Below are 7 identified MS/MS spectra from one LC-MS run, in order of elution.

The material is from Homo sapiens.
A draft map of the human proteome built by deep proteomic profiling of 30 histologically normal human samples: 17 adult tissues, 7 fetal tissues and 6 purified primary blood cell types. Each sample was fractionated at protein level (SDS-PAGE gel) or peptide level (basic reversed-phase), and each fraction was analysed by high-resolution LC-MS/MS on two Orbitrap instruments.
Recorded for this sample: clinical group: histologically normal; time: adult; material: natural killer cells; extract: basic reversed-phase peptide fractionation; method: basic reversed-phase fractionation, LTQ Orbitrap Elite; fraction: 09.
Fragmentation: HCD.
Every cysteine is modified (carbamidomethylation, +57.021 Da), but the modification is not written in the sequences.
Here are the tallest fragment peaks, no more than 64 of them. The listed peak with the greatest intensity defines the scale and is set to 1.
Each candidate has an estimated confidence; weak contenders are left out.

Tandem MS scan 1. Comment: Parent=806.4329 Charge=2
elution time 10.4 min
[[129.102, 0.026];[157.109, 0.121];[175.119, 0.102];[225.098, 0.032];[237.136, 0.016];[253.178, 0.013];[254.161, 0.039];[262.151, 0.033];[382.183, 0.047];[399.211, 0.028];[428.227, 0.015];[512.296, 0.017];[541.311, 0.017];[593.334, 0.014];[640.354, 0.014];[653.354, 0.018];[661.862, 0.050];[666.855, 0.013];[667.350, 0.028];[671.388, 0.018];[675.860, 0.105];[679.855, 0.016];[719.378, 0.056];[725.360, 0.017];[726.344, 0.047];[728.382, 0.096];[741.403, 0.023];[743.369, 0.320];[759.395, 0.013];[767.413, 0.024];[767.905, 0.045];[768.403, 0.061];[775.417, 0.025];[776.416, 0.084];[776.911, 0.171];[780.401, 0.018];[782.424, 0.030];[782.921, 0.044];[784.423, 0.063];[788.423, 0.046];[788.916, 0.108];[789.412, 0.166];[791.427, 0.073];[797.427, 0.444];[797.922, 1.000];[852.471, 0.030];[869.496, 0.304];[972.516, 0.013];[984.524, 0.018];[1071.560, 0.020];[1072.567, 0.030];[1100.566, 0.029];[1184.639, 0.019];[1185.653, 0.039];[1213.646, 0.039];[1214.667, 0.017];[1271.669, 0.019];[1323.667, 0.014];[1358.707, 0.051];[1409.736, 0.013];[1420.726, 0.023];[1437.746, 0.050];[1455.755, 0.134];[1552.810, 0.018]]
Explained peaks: 157.109 (y1-H2O), 175.119 (y1), 225.098 (internal HS), 237.136 (b2-NH3), 254.161 (b2), 262.151 (y2), 382.183 (y3-NH3), 399.211 (y3), 428.227 (b4), 512.296 (y4), 541.311 (b5), 640.354 (y5), 666.855 (b12-H2O++), 667.350 (b12-NH3++), 675.860 (b12++), 679.855 (y12++), 719.378 (b13++), 725.360 (b7-H2O), 726.344 (b7-NH3), 728.382 (y13++), 741.403 (y6), 743.369 (b7), 797.427 (precursor-H2O++), 797.922 (precursor-NH3++), 852.471 (y7-NH3), 869.496 (y7), 972.516 (b9), 984.524 (y8), 1071.560 (y9), 1100.566 (b10), 1184.639 (y10), 1185.653 (a11), 1213.646 (b11), 1271.669 (y11), 1358.707 (y12), 1420.726 (b13-NH3), 1437.746 (b13), 1455.755 (y13)
Best candidate: RPSSLSDKTQLHSR, probability 99%
PTMs: none; Mass error: +1.5 ppm; Share of listed intensity explained: 74%; Protein's organism: Homo sapiens; Residues whose order the peaks leave open: none

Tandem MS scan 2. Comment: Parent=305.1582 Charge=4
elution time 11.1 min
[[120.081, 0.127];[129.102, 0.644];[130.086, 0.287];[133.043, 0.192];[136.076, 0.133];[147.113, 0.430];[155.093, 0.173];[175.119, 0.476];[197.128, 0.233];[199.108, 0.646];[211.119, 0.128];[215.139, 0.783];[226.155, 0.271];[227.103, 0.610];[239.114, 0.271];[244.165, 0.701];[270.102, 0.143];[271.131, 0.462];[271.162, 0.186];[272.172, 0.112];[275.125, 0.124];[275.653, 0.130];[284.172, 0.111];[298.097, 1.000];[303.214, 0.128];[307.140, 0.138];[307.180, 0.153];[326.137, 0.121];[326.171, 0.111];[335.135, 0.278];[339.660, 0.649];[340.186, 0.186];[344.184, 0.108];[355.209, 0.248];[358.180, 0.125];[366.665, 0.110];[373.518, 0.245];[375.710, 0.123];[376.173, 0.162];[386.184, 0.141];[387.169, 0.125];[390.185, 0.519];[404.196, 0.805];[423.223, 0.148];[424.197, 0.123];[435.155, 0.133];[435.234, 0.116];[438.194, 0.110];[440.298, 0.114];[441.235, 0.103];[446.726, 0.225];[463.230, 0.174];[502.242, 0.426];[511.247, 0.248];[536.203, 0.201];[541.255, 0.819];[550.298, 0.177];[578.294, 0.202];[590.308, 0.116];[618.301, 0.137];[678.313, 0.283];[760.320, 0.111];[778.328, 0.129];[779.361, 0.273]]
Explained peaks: 129.102 (y1-H2O), 130.086 (y1-NH3), 133.043 (imm(C(cam))), 147.113 (y1), 197.128 (b2), 226.155 (y2-H2O), 244.165 (y2), 271.131 (y4++), 326.171 (b3), 339.660 (y5++), 340.186 (internal PEI), 344.184 (internal EIT), 373.518 (y9+++), 376.173 (internal THH), 386.184 (y3-H2O), 387.169 (y3-NH3), 390.185 (y6++), 404.196 (y3), 435.155 (internal HHC), 441.235 (internal PEIT), 446.726 (y7++), 502.242 (y8-H2O++), 511.247 (y8++), 536.203 (internal THHC), 541.255 (y4), 578.294 (internal PEITH), 678.313 (y5), 779.361 (y6)
Best candidate: VPEITHHCPK, probability 99%
PTMs: only the fixed ones; Mass error: +1.2 ppm; Share of listed intensity explained: 53%; Protein's organism: Homo sapiens; Residues whose order the peaks leave open: none

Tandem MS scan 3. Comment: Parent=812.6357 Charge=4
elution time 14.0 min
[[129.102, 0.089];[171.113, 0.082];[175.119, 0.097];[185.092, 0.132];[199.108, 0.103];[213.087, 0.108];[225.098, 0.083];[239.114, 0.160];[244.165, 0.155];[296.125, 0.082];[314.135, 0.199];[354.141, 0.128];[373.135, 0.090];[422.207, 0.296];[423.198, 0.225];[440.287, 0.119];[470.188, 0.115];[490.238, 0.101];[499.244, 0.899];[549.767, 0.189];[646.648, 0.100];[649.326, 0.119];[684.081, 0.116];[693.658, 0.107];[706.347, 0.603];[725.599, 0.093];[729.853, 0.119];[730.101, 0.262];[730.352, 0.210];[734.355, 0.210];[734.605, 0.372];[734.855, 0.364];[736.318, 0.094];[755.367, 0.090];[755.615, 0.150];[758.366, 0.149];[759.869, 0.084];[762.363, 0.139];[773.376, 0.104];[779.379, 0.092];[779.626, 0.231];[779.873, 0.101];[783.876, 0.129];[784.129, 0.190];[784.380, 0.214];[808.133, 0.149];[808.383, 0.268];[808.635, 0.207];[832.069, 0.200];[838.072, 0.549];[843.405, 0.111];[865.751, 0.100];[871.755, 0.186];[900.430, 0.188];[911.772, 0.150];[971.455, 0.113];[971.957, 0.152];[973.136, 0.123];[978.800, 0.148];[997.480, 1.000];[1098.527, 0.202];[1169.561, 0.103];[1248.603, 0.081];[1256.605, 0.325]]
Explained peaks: 171.113 (internal PT-CO), 175.119 (y1), 185.092 (a2), 199.108 (internal PT), 213.087 (b2), 225.098 (internal SH), 239.114 (internal HT), 296.125 (b3-H2O), 314.135 (b3), 422.207 (y9++), 423.198 (internal TPSH), 490.238 (y11-H2O++), 499.244 (y11++), 549.767 (y12++), 649.326 (y7), 693.658 (b22+++), 706.347 (y8), 734.355 (y32++++), 734.605 (y32++++ isotope), 734.855 (y32++++ 2nd isotope), 736.318 (b7), 783.876 (y34++++), 784.129 (y34++++ isotope), 784.380 (y34++++ 2nd isotope), 808.133 (precursor-H2O++++), 808.383 (precursor-NH3++++), 808.635 (precursor-NH3++++ isotope), 838.072 (y28+++), 843.405 (y9), 871.755 (y29+++), 900.430 (y10), 971.455 (b21++), 971.957 (b21++ isotope), 978.800 (y32+++), 997.480 (y11), 1098.527 (y12), 1169.561 (y13), 1256.605 (y28++)
Best candidate: DPTPSHTPAGAATPGRGDTPGHATPGHGGATSSAR, probability 90%
PTMs: none; Mass error: -0.4 ppm; Share of listed intensity explained: 72%; Protein's organism: Homo sapiens; Residues whose order the peaks leave open: P4-H6, P8-G21, G29-A34

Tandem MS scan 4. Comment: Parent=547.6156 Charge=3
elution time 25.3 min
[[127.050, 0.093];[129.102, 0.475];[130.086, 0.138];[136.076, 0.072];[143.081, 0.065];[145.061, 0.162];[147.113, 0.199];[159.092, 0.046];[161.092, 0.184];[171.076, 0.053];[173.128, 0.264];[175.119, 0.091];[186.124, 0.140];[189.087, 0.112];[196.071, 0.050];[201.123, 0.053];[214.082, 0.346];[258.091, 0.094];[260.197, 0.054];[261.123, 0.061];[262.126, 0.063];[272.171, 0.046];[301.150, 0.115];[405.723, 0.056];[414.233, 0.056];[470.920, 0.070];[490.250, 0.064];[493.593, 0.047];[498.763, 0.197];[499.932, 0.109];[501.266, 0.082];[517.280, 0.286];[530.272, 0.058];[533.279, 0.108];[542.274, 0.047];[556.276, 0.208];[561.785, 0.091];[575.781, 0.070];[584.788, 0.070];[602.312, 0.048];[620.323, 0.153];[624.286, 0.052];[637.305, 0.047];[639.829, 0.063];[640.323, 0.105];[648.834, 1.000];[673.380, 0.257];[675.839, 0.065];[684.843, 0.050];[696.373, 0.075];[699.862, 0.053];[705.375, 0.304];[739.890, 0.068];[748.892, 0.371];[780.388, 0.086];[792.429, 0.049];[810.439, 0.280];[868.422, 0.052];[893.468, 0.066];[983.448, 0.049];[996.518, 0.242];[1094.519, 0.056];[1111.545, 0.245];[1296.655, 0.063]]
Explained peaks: 129.102 (y1-H2O), 130.086 (y1-NH3), 145.061 (b1), 147.113 (y1), 159.092 (imm(W)), 173.128 (internal SL-CO), 186.124 (internal GK), 201.123 (internal SL), 214.082 (b2-H2O), 258.091 (internal PC), 260.197 (y2), 301.150 (internal GKD), 405.723 (y6++), 414.233 (internal LGKD), 490.250 (y7-NH3++), 498.763 (y7++), 517.280 (y4), 556.276 (y8++), 620.323 (y9++), 639.829 (y10-H2O++), 640.323 (y10-NH3++), 648.834 (y10++), 673.380 (y5), 696.373 (y11-H2O++), 705.375 (y11++), 739.890 (y12-H2O++), 748.892 (y12++), 810.439 (y6), 996.518 (y7), 1094.519 (y8-NH3), 1111.545 (y8), 1296.655 (y10)
Best candidate: (+43.01)-TSLGKDWHRPCLK, probability 99%
PTMs: carbamylation on the N-terminus; Mass error: -0.2 ppm; Share of listed intensity explained: 73%; Protein's organism: Homo sapiens; Residues whose order the peaks leave open: P10-C11

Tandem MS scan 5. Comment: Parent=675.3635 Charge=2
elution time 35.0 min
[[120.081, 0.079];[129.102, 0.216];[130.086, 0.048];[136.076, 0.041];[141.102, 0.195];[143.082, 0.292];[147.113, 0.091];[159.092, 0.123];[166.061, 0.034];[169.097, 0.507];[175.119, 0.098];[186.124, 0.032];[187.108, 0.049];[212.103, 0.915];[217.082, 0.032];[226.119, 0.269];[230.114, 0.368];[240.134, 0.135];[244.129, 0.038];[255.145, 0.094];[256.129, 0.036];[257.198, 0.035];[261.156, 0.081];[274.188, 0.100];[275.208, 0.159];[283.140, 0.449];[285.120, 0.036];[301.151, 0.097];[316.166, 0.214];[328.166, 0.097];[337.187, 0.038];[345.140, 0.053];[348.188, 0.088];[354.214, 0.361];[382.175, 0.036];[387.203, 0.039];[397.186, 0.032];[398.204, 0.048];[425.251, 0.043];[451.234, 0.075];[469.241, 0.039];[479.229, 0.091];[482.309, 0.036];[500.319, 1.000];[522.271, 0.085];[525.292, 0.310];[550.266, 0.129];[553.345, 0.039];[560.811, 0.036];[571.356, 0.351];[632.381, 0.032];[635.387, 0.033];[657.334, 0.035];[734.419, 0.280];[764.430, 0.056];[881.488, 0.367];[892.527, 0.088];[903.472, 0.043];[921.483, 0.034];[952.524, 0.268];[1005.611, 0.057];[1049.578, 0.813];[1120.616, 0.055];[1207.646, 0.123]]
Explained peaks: 120.081 (imm(F)), 129.102 (y1-H2O), 130.086 (y1-NH3), 136.076 (imm(Y)), 141.102 (internal AP-CO), 143.082 (b1), 147.113 (y1), 169.097 (internal AP), 212.103 (b2-H2O), 226.119 (internal PQ), 230.114 (b2), 240.134 (internal APA), 256.129 (internal SAP), 257.198 (y2-H2O), 275.208 (y2), 283.140 (b3-H2O), 301.151 (b3), 316.166 (internal PAF), 354.214 (internal PQK), 382.175 (internal AFY), 387.203 (internal APAF), 398.204 (b4), 425.251 (internal APQK), 451.234 (b5-H2O), 469.241 (b5), 479.229 (internal PAFY), 482.309 (y4-H2O), 500.319 (y4), 525.292 (y9++), 550.266 (internal PAFYA), 560.811 (y10++), 571.356 (y5), 734.419 (y6), 881.488 (y7), 952.524 (y8), 1049.578 (y9), 1120.616 (y10), 1207.646 (y11)
Best candidate: (+43.01)-VSAPAFYAPQKK, probability 99%
PTMs: carbamylation on the N-terminus; Mass error: -1.1 ppm; Share of listed intensity explained: 85%; Protein's organism: Homo sapiens; Residues whose order the peaks leave open: P9-Q10

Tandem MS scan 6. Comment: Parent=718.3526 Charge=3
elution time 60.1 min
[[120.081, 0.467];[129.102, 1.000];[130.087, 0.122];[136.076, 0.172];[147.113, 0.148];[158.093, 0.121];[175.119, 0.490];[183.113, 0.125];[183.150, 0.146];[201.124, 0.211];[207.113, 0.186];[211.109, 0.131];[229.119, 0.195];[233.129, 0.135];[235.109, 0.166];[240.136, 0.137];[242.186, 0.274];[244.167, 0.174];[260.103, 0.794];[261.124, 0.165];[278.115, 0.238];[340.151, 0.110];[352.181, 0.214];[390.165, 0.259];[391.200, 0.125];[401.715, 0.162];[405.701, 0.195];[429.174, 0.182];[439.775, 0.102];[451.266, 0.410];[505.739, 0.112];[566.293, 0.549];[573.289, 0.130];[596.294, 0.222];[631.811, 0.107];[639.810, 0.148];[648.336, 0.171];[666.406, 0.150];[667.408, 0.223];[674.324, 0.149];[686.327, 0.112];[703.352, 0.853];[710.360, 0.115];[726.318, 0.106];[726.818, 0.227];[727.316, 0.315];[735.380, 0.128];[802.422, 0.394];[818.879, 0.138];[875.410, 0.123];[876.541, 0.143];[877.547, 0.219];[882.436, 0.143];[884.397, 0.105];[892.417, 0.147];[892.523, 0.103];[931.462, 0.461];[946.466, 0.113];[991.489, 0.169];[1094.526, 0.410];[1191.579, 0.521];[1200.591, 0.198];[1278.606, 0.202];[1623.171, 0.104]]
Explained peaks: 120.081 (imm(F)), 136.076 (imm(Y)), 158.093 (y1-NH3), 175.119 (y1), 201.124 (internal EV-CO), 211.109 (internal EV-H2O), 229.119 (internal EV), 233.129 (internal PY-CO), 242.186 (internal LK), 261.124 (internal PY), 352.181 (y5++), 390.165 (internal PYE), 401.715 (y6++), 451.266 (y3), 566.293 (y4), 596.294 (y9++), 639.810 (y10++), 686.327 (y5-NH3), 703.352 (y5), 802.422 (y6), 882.436 (y14++), 931.462 (y7), 1094.526 (y8), 1191.579 (y9), 1278.606 (y10)
Best candidate: (+42.01)-SFLKEVESPYEVHDYIR, probability 90%
PTMs: acetylation on the N-terminus; Mass error: -5.4 ppm; Share of listed intensity explained: 50%; Protein's organism: Homo sapiens; Residues whose order the peaks leave open: S1-L3, K4-E7, Y15-I16

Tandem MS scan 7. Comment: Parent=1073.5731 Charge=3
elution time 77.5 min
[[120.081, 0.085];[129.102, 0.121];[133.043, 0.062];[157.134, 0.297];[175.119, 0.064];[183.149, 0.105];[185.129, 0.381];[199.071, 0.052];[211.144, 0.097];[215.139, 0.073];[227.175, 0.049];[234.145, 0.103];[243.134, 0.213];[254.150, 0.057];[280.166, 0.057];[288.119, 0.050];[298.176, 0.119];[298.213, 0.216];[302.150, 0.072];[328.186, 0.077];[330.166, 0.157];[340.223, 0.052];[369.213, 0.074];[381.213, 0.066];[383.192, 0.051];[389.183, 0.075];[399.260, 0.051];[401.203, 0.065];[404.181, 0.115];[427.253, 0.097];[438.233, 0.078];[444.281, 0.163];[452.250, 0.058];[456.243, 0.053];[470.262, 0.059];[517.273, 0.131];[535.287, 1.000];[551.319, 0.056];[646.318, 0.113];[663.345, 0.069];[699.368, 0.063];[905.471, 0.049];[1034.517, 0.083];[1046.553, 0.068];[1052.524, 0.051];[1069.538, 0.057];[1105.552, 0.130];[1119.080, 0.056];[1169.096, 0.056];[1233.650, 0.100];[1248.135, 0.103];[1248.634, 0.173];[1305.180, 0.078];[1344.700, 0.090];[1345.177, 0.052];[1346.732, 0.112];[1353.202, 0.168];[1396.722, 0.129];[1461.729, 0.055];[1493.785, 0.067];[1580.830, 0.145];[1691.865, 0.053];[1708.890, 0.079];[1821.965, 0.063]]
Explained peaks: 120.081 (imm(F)), 129.102 (y1-H2O), 157.134 (a2), 183.149 (internal PL-CO), 185.129 (b2), 211.144 (internal PL), 215.139 (internal LE-CO), 227.175 (internal LL), 234.145 (y2), 243.134 (internal LE), 280.166 (internal SPL-H2O), 298.176 (internal SPL), 298.213 (b3), 302.150 (internal PGF), 330.166 (internal LES), 369.213 (internal PLSA), 381.213 (y3), 389.183 (internal PGFS), 399.260 (a4), 401.203 (internal ATVE), 427.253 (b4), 438.233 (y4), 470.262 (internal PLSAT), 517.273 (y5-H2O), 535.287 (y5), 646.318 (y6-NH3), 663.345 (y6), 905.471 (y8), 1034.517 (y9), 1105.552 (y10), 1169.096 (y21++), 1233.650 (y11), 1248.135 (y23++), 1248.634 (y23++ isotope), 1344.700 (y25-NH3++), 1346.732 (y12), 1353.202 (y25++), 1396.722 (y26++), 1580.830 (y14), 1691.865 (y15-NH3), 1708.890 (y15), 1821.965 (y16)
Best candidate: ALLESPLSATVEDALQSFLKAEELQPGFSK, probability 90%
PTMs: none; Mass error: +6.7 ppm; Share of listed intensity explained: 79%; Protein's organism: Homo sapiens; Residues whose order the peaks leave open: A1-L2, P6-L7, S8-A9, T10-A14, S17-F18, E23-L24, S29-K30